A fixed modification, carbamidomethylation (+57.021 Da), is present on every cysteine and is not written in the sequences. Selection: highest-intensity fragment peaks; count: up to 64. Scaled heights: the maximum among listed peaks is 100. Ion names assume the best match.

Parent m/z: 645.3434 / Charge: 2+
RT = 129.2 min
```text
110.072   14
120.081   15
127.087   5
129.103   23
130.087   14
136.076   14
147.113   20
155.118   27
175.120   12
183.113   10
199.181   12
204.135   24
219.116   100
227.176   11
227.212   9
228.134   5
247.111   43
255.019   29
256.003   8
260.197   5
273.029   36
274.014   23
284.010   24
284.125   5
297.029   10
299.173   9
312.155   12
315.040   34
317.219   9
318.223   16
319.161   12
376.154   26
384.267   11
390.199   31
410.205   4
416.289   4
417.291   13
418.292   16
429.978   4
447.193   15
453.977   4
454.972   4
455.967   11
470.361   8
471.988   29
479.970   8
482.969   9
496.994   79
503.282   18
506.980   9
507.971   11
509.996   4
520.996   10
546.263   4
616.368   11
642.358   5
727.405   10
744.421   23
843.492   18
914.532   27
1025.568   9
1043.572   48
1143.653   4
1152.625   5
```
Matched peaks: y1 +K (147.113), y2 +G (204.135), y3 +D (319.161), y4 +A (390.199), y5 +I (503.282), y6 +L (616.368), y7 +Q (744.421), y8 +V (843.492), y9 +A (914.532), y10 +E (1043.572), b2 +M(+15.99)V (247.111), b3 +E (376.154), b4 +A (447.193), b5 +V (546.263), y1-H2O (129.103), y1-NH3 (130.087), y7-NH3 (727.405), y10-H2O (1025.568), b2-CH4SO (183.113), b3-CH4SO (312.155), a2 (219.116), LI-CO internal (199.181), LI internal (227.176), VQ internal (228.134), AVQ internal (299.173)
Best hit: M(+15.99)VEAVQLIADGK (99%)
Chemical formula: C55H96N14O19S
Calculated monoisotopic mass: 1288.6697 Da
Precursor mass error: +2.0 ppm
Matched intensity: 49%
Backbone bonds with an ion: 10 of 11
Species: Homo sapiens
Precursor neutral mass: 1288.672 Da

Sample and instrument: The sample was taken from Homo sapiens. Experimental condition: strain: HEK293T; material: cells; method: Q Exactive, data-dependent MS/MS. Fragmentation = HCD.